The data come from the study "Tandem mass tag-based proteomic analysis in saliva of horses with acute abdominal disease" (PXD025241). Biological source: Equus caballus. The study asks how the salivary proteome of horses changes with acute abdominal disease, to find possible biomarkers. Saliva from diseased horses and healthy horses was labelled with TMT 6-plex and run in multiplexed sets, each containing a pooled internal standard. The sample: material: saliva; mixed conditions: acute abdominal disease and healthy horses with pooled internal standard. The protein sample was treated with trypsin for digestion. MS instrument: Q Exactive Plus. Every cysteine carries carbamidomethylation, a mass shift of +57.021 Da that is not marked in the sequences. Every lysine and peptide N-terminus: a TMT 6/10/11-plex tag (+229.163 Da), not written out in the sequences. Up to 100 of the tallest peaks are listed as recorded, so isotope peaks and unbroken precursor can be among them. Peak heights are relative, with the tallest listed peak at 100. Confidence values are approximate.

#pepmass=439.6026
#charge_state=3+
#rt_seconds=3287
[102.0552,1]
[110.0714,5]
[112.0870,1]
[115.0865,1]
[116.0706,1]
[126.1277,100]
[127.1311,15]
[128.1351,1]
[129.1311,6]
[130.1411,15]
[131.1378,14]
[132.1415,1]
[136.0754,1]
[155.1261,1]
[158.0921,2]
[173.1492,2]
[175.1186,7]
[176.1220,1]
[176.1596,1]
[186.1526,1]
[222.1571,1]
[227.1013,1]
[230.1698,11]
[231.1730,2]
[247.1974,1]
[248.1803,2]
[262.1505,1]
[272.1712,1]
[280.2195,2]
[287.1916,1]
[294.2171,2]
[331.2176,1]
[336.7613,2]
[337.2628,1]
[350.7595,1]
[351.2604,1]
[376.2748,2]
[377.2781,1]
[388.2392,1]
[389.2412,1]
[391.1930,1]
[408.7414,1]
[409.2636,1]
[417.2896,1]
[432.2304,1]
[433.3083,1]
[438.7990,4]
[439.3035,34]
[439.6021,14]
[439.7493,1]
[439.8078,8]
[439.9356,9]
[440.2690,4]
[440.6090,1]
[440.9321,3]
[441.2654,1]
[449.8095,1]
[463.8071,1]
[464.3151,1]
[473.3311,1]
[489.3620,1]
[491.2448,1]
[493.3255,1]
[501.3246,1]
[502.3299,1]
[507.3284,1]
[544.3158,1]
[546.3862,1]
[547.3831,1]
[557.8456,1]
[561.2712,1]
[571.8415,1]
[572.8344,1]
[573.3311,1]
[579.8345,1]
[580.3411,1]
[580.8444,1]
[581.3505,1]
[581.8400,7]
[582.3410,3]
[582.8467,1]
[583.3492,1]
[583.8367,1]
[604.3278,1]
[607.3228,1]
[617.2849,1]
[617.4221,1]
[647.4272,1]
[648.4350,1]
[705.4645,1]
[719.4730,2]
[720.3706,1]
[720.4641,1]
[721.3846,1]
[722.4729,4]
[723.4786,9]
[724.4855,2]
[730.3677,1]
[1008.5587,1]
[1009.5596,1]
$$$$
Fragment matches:
175.1186 → y1 +R
391.1930 → y3 +SE
617.2849 → y5 +PE
730.3677 → y6 +L
294.2171 → b1²⁺ +K
350.7595 → b2²⁺ +L
463.8071 → b4²⁺ +PE
571.8415 → b6²⁺ +SE
158.0921 → y1-NH3
439.6021 → p³⁺
102.0552 → imm E
112.0870 → imm R-NH3
230.1698 → whole tag
126.1277 → tag reporter
127.1311 → tag reporter
128.1351 → tag reporter
129.1311 → tag reporter
130.1411 → tag reporter
131.1378 → tag reporter
132.1415 → tag reporter iso1
176.1220 → y1 iso1
231.1730 → whole tag iso1
351.2604 → b2²⁺ iso1
439.9356 → p³⁺ iso1
440.2690 → p³⁺ iso2
Best hit: KLPESER
Confidence: strong
Alternative assignments: -
Theoretical neutral mass: 1315.7865 Da
Intensity explained: 61%
Bond coverage: 4 of 6
Peptide ends: one end was not made by the enzyme
Order not shown by the fragments: P3-E4, S5-E6